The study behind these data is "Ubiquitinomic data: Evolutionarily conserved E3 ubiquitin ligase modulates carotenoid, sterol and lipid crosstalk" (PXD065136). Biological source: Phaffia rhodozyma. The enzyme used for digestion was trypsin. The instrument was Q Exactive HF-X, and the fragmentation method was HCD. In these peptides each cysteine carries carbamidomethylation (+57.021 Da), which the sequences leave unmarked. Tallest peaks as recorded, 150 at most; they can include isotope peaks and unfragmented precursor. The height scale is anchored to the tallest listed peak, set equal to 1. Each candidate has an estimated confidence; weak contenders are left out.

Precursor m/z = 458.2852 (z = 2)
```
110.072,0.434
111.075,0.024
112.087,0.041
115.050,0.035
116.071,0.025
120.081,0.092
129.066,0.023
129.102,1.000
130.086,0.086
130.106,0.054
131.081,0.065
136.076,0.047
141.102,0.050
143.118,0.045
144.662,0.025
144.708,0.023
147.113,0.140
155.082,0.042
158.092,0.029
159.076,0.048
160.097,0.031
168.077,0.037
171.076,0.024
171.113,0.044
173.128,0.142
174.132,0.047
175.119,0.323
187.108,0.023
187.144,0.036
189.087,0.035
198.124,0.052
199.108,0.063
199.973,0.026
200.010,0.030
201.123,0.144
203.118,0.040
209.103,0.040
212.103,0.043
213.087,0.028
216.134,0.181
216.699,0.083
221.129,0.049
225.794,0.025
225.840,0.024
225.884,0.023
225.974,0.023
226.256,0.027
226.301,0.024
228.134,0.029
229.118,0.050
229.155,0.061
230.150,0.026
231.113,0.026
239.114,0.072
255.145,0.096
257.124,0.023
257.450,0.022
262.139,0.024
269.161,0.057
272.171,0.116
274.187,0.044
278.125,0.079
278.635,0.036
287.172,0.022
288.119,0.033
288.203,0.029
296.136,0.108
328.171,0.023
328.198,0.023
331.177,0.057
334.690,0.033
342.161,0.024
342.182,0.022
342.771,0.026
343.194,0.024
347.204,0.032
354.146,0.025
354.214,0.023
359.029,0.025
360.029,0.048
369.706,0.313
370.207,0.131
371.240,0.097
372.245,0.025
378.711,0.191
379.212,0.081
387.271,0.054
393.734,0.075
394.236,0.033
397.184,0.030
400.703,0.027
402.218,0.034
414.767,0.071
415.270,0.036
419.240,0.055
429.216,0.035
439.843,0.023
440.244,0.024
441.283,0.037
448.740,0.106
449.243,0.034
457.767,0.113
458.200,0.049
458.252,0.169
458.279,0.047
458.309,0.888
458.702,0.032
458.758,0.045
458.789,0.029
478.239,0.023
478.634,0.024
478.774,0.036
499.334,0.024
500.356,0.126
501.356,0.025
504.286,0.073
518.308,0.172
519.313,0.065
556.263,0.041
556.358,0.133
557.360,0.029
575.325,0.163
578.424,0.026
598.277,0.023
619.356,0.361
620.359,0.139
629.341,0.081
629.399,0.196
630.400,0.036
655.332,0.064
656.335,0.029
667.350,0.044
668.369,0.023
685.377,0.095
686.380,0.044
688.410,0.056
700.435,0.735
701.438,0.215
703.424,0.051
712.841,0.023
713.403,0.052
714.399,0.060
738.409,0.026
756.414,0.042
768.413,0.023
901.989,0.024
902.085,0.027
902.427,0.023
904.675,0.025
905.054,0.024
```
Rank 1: SKAEILVR [high, 99%]
Mods: none
Chemical formula: C40H74N12O12
Calculated mass: 914.5549 Da
Precursor mass error: +1.0 ppm
Share of listed intensity explained: 20%
Source protein: Signal recognition particle subunit SRP14 (A0A0F7SVL0)
Position in protein: 106-113
Protein's organism: Phaffia rhodozyma
Neutral mass: 914.556 Da
Residues the ladder does not order: none
What each peak is:
immonium R-NH3: 112.09
y1-NH3: 158.09
y1: 175.12
b2-H2O: 198.12
b2-NH3: 199.11
b2: 216.13
b3-H2O: 269.16
y2: 274.19
b3: 287.17
y3: 387.27
y7^2: 414.77
y7^2 isotope: 415.27
y4: 500.36
y4 isotope: 501.36
y5: 629.40
y5 isotope: 630.40
y6: 700.44
y6 isotope: 701.44